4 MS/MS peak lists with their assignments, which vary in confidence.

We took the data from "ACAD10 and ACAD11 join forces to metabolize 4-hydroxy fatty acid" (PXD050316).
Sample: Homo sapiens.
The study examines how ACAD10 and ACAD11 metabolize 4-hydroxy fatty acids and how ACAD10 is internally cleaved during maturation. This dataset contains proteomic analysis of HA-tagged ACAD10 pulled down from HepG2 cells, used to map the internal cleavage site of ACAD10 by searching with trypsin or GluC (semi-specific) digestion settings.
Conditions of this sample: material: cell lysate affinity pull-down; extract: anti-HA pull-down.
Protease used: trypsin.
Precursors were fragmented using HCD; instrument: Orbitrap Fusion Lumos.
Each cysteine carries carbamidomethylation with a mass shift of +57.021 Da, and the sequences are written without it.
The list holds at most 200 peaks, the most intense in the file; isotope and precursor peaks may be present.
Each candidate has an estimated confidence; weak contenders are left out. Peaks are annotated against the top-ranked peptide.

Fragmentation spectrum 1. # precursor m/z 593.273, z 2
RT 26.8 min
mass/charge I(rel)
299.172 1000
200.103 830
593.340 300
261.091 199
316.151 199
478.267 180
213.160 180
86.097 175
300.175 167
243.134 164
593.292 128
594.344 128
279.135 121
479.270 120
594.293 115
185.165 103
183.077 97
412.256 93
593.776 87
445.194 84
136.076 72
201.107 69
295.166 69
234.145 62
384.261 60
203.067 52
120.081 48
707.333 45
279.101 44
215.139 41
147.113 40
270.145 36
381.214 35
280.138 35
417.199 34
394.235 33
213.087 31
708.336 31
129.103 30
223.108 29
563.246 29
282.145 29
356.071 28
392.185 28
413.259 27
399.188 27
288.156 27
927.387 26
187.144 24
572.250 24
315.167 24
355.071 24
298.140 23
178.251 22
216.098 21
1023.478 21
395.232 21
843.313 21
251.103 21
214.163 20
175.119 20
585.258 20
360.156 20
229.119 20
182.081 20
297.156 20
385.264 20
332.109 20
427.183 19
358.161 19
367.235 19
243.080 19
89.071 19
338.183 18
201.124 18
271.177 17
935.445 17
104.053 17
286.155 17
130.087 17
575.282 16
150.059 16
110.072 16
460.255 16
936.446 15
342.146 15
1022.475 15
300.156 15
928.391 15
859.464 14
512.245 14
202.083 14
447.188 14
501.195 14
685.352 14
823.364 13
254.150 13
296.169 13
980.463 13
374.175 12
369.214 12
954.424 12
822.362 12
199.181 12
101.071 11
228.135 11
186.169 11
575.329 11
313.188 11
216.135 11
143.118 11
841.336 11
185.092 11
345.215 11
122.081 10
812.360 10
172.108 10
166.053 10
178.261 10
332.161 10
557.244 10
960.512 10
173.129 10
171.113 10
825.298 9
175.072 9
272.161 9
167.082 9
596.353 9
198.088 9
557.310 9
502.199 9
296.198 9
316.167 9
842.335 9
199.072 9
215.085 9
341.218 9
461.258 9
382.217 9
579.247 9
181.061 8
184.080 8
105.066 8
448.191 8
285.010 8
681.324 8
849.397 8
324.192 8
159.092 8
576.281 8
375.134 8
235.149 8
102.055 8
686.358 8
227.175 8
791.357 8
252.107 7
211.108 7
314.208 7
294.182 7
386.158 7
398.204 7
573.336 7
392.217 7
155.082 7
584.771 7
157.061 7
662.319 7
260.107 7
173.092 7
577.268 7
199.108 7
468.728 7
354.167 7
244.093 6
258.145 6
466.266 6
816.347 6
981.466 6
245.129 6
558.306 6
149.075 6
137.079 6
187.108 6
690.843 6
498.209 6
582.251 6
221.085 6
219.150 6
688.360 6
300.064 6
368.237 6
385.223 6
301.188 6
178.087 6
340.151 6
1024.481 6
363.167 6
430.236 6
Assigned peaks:
mz,ion
86.10,imm. L/I
136.08,imm. Y
147.11,y1
129.10,y1-H2O
223.11,a2
251.10,b2
935.45,y8
130.09,y1-NH3
936.45,y8 isotope
1022.48,y9
501.20,b4
685.35,y6
822.36,y7
841.34,b7
345.22,y3
502.20,b4 isotope
842.34,b7 isotope
102.06,imm. E
686.36,y6 isotope
252.11,b2 isotope
137.08,imm. Y isotope
Interpretation: YSLDPENPTK plus a sodium ion in place of a proton (+21.982 Da), site not determined (confidence 40%)

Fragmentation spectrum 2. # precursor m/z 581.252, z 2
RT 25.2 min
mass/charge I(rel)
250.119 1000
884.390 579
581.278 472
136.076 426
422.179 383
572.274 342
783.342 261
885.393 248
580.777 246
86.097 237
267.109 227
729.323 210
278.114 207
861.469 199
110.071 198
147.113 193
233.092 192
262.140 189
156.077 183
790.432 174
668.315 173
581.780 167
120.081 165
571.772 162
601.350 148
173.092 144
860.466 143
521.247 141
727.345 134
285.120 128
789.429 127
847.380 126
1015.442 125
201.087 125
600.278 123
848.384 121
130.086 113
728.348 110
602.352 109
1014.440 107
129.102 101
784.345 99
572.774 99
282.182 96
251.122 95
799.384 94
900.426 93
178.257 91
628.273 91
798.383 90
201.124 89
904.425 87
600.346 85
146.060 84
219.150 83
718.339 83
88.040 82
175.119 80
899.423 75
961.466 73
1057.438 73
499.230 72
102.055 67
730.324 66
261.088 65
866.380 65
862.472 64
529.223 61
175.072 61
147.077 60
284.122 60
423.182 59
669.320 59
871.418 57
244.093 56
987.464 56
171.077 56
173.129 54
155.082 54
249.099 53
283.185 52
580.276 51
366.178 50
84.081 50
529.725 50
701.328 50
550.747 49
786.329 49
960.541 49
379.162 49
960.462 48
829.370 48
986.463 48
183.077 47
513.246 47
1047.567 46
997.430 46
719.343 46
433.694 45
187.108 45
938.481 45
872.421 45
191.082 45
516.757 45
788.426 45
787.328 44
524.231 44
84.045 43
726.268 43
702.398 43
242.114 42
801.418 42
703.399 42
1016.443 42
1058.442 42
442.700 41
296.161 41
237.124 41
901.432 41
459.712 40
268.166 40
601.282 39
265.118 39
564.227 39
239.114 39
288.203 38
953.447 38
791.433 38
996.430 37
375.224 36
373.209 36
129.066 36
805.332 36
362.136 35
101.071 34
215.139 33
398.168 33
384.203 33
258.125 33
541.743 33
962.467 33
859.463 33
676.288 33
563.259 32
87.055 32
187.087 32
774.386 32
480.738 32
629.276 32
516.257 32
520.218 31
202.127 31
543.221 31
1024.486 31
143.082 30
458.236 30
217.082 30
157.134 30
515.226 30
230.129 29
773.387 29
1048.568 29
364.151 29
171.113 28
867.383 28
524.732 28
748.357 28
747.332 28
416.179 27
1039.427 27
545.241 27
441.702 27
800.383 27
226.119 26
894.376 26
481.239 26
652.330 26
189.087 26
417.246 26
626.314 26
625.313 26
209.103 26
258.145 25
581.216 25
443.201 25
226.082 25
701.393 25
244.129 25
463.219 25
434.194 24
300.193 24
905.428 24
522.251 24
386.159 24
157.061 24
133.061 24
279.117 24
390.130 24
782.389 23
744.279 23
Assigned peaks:
mz,ion
250.12,a2
884.39,y7
136.08,imm. Y
422.18,y3
783.34,y6
885.39,y7 isotope
267.11,y2-H2O
278.11,b2
110.07,imm. H
156.08,y1
668.32,y5
120.08,imm. F
521.25,y4
285.12,y2
784.35,y6 isotope
251.12,a2 isotope
88.04,imm. D
499.23,int. DFVH
102.06,imm. E
261.09,b2-NH3
866.38,y7-H2O
423.18,y3 isotope
669.32,y5 isotope
366.18,int. VHE
379.16,b3
513.25,int. FVHE
433.69,y7-H2O 2+
524.23,y8 2+
84.05,imm. E-H2O
442.70,y7 2+
362.14,b3-NH3
384.20,int. FVH
87.06,a1
515.23,y8-H2O 2+
364.15,int. TDF
867.38,y7-H2O isotope
524.73,y8 2+ isotope
443.20,y7 2+ isotope
463.22,int. TDFV
434.19,y7-H2O 2+ isotope
522.25,y4 isotope
279.12,b2 isotope
Interpretation: NYTDFVHEH (confidence 99%)
Matched intensity: 35% | Source protein: Isoform 2 of Band 4.1-like protein 5 (EPB41L5, Q9HCM4-2) | Specificity: one end was not made by the enzyme

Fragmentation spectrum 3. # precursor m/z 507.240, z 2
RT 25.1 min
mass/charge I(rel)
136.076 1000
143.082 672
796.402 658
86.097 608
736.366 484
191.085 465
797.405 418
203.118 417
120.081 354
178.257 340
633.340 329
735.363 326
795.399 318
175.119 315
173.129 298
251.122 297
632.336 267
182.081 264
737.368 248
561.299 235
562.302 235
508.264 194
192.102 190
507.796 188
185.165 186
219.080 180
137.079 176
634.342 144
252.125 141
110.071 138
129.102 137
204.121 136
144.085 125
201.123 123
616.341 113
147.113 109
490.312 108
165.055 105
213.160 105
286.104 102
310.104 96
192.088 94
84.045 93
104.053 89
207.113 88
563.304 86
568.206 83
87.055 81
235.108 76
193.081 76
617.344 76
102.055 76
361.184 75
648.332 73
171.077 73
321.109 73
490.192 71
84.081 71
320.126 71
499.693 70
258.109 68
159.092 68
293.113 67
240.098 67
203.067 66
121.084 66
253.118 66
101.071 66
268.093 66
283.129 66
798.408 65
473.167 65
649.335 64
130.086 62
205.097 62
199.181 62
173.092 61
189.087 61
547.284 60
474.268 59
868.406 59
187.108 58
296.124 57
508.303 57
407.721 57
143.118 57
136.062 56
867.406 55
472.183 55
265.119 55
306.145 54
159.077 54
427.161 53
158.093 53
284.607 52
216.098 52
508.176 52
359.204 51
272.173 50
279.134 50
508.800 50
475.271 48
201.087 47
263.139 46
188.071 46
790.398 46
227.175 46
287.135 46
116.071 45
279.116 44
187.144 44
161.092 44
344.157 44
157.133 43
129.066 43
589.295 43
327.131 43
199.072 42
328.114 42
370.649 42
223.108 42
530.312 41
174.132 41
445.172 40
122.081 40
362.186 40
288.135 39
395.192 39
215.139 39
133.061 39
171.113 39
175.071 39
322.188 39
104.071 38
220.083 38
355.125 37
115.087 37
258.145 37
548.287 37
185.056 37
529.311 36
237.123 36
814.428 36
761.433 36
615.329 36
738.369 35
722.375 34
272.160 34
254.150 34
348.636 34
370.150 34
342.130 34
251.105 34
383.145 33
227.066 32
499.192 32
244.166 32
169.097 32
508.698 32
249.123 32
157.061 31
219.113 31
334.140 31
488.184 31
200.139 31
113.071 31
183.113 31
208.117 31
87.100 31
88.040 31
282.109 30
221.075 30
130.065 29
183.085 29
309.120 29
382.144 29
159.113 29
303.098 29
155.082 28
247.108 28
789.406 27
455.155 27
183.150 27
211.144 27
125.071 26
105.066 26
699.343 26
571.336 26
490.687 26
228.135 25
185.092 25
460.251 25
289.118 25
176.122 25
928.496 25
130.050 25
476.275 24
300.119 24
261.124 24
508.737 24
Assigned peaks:
mz,ion
136.08,imm. Y
86.10,imm. L/I
191.09,a2
795.40,y7
175.12,y1
632.34,y6
561.30,y5
219.08,b2
137.08,imm. Y isotope
192.09,a2 isotope
84.05,imm. E-H2O
104.05,imm. M
102.06,imm. E
361.18,y3
474.27,y4
158.09,y1-NH3
287.14,y2-NH3
344.16,y3-NH3
362.19,y3 isotope
220.08,b2 isotope
258.15,int. SLG
272.16,int. ASL
254.15,int. ASL-H2O
87.10,imm. L/I isotope
382.14,b3
176.12,y1 isotope
Interpretation: SMYASLGER (confidence 95%)
Matched intensity: 24% | Specificity: one end was not made by the enzyme

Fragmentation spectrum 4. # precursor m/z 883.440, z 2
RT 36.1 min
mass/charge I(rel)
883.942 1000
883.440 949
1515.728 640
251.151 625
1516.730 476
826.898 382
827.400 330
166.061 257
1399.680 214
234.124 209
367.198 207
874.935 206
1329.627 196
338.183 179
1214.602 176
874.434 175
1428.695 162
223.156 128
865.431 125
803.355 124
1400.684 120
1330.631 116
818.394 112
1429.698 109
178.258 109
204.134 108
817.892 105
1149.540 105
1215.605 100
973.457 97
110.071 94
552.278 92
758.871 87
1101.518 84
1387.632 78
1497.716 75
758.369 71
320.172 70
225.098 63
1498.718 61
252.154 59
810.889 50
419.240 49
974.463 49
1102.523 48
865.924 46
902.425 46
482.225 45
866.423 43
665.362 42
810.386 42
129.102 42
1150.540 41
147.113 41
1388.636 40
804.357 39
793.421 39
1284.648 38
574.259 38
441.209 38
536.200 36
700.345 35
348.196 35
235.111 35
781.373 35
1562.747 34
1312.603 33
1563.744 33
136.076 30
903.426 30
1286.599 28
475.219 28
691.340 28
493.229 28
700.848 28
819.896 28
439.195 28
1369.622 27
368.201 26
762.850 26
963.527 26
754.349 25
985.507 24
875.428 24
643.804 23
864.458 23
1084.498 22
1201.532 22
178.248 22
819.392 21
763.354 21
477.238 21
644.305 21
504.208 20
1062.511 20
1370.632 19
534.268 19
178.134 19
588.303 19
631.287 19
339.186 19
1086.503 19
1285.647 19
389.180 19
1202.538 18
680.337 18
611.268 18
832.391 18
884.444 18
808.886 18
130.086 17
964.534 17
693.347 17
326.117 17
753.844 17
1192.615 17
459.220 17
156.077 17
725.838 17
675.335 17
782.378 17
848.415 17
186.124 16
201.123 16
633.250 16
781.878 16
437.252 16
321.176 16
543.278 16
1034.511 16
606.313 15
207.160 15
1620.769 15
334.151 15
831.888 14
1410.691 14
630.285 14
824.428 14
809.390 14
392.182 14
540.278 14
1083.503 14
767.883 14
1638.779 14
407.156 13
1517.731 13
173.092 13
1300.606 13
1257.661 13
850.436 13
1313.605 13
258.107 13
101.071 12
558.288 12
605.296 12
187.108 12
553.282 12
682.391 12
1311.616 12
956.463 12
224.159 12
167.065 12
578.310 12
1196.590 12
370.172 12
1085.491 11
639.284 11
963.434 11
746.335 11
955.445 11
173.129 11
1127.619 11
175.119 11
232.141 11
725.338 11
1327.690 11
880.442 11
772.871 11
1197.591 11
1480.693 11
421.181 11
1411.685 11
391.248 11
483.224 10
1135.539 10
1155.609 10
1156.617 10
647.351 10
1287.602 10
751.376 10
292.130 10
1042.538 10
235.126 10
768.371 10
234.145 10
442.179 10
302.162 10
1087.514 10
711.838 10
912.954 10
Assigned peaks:
mz,ion
883.94,prec 2+ isotope
883.44,prec 2+
1515.73,y14
251.15,b2
1516.73,y14 isotope
826.90,y15 2+
827.40,y15 2+ isotope
1399.68,b13
367.20,y3
874.94,prec-NH3 2+
1329.63,y12
338.18,b3
1214.60,y11
874.43,prec-H2O 2+
1428.70,y13
223.16,a2
803.36,y7
1400.68,b13 isotope
1330.63,y12 isotope
818.39,y15-H2O 2+ isotope
1429.70,y13 isotope
204.13,y2
817.89,y15-H2O 2+
1215.61,y11 isotope
973.46,y9
110.07,imm. H
552.28,b5
758.87,y14 2+ isotope
1101.52,y10
1497.72,y14-H2O
758.37,y14 2+
320.17,b3-H2O
225.10,int. HS
1498.72,y14-H2O isotope
252.15,b2 isotope
810.89,b15 2+ isotope
419.24,b4-H2O
974.46,y9 isotope
1102.52,y10 isotope
902.43,y8
482.23,y4
665.36,b6
810.39,b15 2+
129.10,y1-H2O
147.11,y1
804.36,y7 isotope
793.42,b7
1284.65,b12
700.35,b13 2+
1562.75,b14
1312.60,y12-NH3
1563.74,b14 isotope
136.08,imm. Y
903.43,y8 isotope
691.34,b13-H2O 2+
700.85,b13 2+ isotope
439.20,int. HSVD
368.20,y3 isotope
963.53,b9
864.46,b8
1084.50,y10-NH3
534.27,b5-H2O
339.19,b3 isotope
1285.65,b12 isotope
884.44,prec 2+ 2nd isotope
130.09,y1-NH3
964.53,b9 isotope
186.12,y2-H2O
633.25,y5
437.25,b4
321.18,b3-H2O isotope
1410.69,y13-H2O
1083.50,y10-H2O
1517.73,y14 2nd isotope
1313.61,y12-NH3 isotope
101.07,imm. Q
187.11,y2-NH3
553.28,b5 isotope
1311.62,y12-H2O
224.16,a2 isotope
1196.59,y11-H2O
746.34,y6
955.45,y9-H2O
772.87,b14-H2O 2+
1197.59,y11-H2O isotope
1411.69,y13-H2O isotope
483.22,y4 isotope
647.35,b6-H2O
Interpretation: IHSVDLQAVGLEDYGK, carrying a sodium ion in place of a proton (+21.982 Da) at an undetermined site (confidence 90%)
Source protein: Acyl-CoA dehydrogenase family member 10 (ACAD10, Q6JQN1)